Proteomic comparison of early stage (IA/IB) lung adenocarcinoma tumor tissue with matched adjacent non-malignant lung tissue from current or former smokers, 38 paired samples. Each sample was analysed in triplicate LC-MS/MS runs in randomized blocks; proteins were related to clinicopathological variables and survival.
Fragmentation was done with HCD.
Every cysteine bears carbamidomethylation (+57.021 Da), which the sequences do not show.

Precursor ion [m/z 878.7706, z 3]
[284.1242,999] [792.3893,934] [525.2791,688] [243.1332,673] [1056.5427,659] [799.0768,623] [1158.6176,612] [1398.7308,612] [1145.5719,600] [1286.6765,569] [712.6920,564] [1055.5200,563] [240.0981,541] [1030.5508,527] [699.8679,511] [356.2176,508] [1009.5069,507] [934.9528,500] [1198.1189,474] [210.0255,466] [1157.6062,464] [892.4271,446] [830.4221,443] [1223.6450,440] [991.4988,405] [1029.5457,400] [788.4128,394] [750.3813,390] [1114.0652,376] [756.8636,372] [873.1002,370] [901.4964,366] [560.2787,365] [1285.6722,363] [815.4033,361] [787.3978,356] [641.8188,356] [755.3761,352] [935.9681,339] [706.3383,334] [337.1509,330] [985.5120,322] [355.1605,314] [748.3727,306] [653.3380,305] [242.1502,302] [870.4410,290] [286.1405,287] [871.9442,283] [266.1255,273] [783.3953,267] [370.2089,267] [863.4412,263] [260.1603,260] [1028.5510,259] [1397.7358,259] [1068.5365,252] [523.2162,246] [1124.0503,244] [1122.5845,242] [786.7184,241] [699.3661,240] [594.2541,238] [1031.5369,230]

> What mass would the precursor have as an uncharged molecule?
That works out to 2633.290 Da: (m/z − 1.00728) × 3.

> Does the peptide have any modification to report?
Yes, it bears cyclisation to pyroglutamate on the N-terminus.

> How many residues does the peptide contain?
It has 24 residues.

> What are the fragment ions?
260.1603: y2 | 525.2791: y4 | 653.3380: y5 | 1009.5069: y8 | 1122.5845: y9 | 1223.6450: y10 | 871.9442: y15^2 | 985.5120: y17^2 | 1056.5427: y19^2 | 1114.0652: y20^2 | 1198.1189: y22^2 | 799.0768: y22^3 | 240.0981: b2 | 337.1509: b3 | 523.2162: b5 | 594.2541: b6 | 892.4271: b9 | 1145.5719: b12 | 641.8188: b13^2 | 706.3383: b14^2 | 756.8636: b15^2 | 934.9528: b18^2 | 991.4988: b19^2 | 1055.5200: b20^2 | 1124.0503: b21^2 | 242.1502: y2-18 | 243.1332: y2-17 | 370.2089: y3-18 | 873.1002: precursor-17^3 | 266.1255: QH internal | 284.1242: PAD internal | 355.1605: PADA internal

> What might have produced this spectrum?
- [-17.0265]-QQPADAAARPGVHETLNEIQHQLQ, 99%